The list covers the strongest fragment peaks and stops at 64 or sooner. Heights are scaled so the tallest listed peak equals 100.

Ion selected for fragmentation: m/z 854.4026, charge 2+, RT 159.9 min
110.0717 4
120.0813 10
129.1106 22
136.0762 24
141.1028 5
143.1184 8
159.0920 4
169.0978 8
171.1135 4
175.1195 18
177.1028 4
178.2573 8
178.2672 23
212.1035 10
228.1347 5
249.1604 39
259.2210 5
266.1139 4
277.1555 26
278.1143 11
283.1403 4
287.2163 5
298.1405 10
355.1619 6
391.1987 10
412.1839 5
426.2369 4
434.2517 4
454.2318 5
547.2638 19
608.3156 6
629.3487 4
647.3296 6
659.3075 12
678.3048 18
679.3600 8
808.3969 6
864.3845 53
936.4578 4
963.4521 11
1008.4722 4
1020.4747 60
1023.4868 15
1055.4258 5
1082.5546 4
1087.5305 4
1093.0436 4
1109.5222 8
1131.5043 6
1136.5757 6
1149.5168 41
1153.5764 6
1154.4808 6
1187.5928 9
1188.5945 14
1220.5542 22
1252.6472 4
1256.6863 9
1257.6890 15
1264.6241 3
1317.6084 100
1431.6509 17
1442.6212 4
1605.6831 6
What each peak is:
175.1195  y1
547.2638  y4
678.3048  y5
864.3845  y6
963.4521  y7
1020.4747  y8
1149.5168  y9
1220.5542  y10
1317.6084  y11
659.3075  y11^2+
1431.6509  y12
277.1555  b2
391.1987  b3
1131.5043  y9-H2O
249.1604  a2
141.1028  internal-PA-CO
169.0978  internal-PA
212.1035  internal-NP
278.1143  internal-YN
283.1403  internal-NPA
298.1405  internal-PAE
355.1619  internal-PAEG
412.1839  internal-NPAE
454.2318  internal-PAEGV
136.0762  imm(Y)
159.0920  imm(W)
Proposed sequence: LYNPAEGVWMGWER
Match confidence: 0.99
Close rivals: none found
Formula: C79H110N20O21S
Monoisotopic mass: 1706.7875 Da
Bonds covered: 10 of 13
Protein's organism: Rhizobium etli

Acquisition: Sample organism: Rhizobium etli CFN 42. Recorded for this sample: strain: CFN42; material: free-living cells; setting: free-living culture; time: 6 h growth; medium: minimal medium with ammonium chloride and succinate. Enzyme used for proteolysis: trypsin. MS instrument: LTQ | fragmentation: HCD.